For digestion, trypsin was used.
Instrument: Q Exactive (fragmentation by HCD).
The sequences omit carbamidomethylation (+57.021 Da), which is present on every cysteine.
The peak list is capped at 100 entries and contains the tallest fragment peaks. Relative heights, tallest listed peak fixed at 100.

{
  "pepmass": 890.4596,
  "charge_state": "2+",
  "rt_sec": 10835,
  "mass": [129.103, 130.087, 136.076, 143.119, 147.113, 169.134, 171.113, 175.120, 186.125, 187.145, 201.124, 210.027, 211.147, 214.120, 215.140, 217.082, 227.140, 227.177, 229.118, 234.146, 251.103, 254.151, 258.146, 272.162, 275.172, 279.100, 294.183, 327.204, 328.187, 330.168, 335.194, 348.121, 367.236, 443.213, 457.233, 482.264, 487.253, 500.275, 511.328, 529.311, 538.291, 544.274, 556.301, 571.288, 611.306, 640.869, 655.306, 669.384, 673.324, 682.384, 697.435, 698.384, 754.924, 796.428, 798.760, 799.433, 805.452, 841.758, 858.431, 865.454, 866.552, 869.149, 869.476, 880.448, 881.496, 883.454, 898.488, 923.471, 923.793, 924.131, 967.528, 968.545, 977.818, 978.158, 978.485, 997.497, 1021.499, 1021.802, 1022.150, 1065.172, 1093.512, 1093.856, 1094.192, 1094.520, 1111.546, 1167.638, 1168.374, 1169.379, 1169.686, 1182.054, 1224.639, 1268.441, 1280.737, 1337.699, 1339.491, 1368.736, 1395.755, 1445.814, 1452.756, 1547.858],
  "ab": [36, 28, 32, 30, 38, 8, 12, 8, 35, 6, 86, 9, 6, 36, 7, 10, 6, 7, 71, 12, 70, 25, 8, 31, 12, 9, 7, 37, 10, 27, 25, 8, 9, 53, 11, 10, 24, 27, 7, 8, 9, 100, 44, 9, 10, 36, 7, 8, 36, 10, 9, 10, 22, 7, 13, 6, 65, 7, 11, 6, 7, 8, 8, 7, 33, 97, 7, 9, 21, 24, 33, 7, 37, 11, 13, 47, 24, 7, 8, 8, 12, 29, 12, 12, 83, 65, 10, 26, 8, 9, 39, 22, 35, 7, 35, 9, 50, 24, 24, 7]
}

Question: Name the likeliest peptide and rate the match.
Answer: DIVDLLNNPLEGPDQK
How sure: 99%

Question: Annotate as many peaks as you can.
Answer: {"129.103": "y1-H2O", "130.087": "y1-NH3", "147.113": "y1", "201.124": "a2", "229.118": "b2", "258.146": "y2-NH3", "275.172": "y2", "328.187": "b3", "443.213": "b4", "487.253": "y4", "538.291": "b5-H2O", "544.274": "y5", "556.301": "b5", "655.306": "y6-H2O", "669.384": "b6", "673.324": "y6", "865.454": "y8-H2O", "880.448": "b8-NH3", "883.454": "y8", "997.497": "y9", "1094.520": "y10-NH3", "1111.546": "y10", "1224.639": "y11", "1337.699": "y12", "1452.756": "y13"}

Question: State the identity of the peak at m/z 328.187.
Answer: m/z 328.187 is labelled b3, which refers to the first 3 residues (DIV), charge 1+.

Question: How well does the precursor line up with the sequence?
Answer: The calculated m/z comes out at 890.4598, for an error of -0.2 ppm.

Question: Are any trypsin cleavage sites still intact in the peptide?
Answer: None were missed.

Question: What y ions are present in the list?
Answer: y1, y2, y4, y5, y6, y8, y9, y10, y11, y12 and y13.